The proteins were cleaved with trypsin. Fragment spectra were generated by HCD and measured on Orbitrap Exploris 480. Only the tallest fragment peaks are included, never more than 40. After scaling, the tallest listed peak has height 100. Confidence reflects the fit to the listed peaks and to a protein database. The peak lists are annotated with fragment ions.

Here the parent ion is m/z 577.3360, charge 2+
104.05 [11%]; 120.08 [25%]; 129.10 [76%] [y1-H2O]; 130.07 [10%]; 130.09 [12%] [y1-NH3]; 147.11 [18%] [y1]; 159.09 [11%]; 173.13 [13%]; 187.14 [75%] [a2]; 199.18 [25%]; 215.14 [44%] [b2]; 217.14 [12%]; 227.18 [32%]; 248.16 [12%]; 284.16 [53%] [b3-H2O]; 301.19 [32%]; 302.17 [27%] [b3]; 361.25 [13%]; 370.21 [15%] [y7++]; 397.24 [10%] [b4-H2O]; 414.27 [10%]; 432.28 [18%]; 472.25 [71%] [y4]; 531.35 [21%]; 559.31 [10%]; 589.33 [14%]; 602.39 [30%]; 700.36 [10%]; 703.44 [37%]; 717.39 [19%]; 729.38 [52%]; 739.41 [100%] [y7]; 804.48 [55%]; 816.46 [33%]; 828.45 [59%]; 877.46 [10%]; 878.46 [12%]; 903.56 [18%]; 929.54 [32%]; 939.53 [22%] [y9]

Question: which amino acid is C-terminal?
K = lysine.

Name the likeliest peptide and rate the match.
TISIPGIPNNK
Match confidence: 99%
Other contenders: -

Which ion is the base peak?
The signal at m/z 739.41 is annotated y7: the last 7 residues (PGIPNNK), charge 1+.

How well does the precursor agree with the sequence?
Theory gives m/z 577.3324; the error is then +6.2 ppm.